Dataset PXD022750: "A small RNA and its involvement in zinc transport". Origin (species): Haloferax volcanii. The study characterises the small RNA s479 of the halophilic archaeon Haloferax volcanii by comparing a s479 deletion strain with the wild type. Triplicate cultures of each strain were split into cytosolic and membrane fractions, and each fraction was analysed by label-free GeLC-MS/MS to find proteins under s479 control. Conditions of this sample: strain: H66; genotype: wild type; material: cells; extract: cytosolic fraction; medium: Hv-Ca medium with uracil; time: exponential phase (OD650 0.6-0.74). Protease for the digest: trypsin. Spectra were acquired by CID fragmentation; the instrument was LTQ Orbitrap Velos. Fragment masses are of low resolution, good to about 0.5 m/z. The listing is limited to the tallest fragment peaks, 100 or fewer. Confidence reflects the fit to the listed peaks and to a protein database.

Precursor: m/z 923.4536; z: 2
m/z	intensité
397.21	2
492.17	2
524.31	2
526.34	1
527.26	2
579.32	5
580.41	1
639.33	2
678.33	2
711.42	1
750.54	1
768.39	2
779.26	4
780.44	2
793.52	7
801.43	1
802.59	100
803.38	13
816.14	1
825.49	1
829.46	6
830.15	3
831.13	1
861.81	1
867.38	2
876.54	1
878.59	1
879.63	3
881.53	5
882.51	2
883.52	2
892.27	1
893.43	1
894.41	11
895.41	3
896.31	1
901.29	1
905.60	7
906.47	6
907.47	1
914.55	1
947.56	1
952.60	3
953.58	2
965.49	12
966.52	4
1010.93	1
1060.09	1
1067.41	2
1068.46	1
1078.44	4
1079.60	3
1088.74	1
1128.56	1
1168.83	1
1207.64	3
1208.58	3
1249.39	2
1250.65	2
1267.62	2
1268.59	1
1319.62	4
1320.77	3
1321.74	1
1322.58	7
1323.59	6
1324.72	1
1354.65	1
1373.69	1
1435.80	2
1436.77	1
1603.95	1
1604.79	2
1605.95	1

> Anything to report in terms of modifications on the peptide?
No.

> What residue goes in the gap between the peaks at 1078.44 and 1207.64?
The observed gap, 129.20, agrees with the residue mass of glutamate (E), 129.04.

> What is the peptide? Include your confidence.
LEPALDELADTVSDETK
Conf.: 0.99

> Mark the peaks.
579.32 is y5, 580.41 is y5 isotope, 639.33 is b6, 779.26 is y7, 780.44 is y7 isotope, 793.52 is y15-H2O²⁺, 802.59 is y15²⁺, 881.53 is b8, 882.51 is b8 isotope, 894.41 is y8, 895.41 is y8 isotope, 952.60 is b9, 953.58 is b9 isotope, 965.49 is y9, 966.52 is y9 isotope, 1067.41 is b10, 1068.46 is b10 isotope, 1078.44 is y10, 1079.60 is y10 isotope, 1207.64 is y11, 1322.58 is y12, 1323.59 is y12 isotope

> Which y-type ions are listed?
y5, y7, y8, y9, y10, y11, y12 and y15.

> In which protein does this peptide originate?
Aminotransferase (JK351_10345, A0A8T5C094), residues 151 to 167.

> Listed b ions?
b6, b8, b9 and b10.

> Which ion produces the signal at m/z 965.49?
At m/z 965.49 the ion is y9, which denotes the last 9 residues (ADTVSDETK), charge 1+.